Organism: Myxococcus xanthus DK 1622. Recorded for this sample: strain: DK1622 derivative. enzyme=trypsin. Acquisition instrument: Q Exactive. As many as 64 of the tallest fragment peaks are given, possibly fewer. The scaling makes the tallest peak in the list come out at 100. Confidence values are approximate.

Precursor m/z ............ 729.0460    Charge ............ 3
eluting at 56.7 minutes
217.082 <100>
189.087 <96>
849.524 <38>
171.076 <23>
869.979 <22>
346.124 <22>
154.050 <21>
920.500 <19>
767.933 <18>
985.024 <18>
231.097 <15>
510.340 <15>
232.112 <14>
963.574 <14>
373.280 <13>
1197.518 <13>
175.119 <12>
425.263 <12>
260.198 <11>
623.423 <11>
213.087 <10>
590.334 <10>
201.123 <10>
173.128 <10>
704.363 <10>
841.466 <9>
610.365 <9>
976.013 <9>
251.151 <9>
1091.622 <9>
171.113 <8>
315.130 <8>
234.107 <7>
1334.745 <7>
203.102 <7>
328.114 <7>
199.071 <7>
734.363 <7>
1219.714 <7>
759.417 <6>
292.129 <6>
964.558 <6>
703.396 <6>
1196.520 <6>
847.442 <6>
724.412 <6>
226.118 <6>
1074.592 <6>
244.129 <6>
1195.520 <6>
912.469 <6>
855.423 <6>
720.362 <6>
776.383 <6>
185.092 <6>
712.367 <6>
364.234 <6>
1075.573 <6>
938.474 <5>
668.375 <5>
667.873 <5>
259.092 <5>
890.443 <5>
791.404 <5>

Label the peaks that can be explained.
y2 +IK: 260.20
y3 +L: 373.28
y4 +H: 510.34
y5 +L: 623.42
y7 +PE: 849.52
y7++: 425.26
y9 +QN: 1091.62
y10 +K: 1219.71
y10++: 610.37
y11 +D: 1334.75
y11++: 667.87
y12++ +L: 724.41
y13++ +S: 767.93
y14++ +F: 841.47
y15++ +G: 869.98
y16++ +T: 920.50
y17++ +E: 985.02
b2 +SE: 217.08
b3 +E: 346.12
y9-NH3: 1074.59
y13-NH3++: 759.42
y17-H2O++: 976.01
b2-H2O: 199.07
b3-H2O: 328.11
a2: 189.09
int. SL-CO: 173.13
int. SL: 201.12
int. ET-CO: 203.10
int. ET-H2O: 213.09
int. ET: 231.10
int. DK: 244.13
int. LH: 251.15
int. EE: 259.09
int. GFS: 292.13
int. LHL: 364.23
int. PELHL: 590.33
y11++ isotope: 668.38

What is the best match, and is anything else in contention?
SEETGFSLDKQNPELHLIK
Posterior probability: 99%
Not ruled out: none

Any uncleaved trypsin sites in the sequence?
Yes, 1; the enzyme did not cut after K10.

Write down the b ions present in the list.
b2 and b3.

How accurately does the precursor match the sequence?
+4.5 ppm, based on a calculated m/z of 729.0427.

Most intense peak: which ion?
The ion b2 accounts for m/z 217.082: the first 2 residues (SE), charge 1+.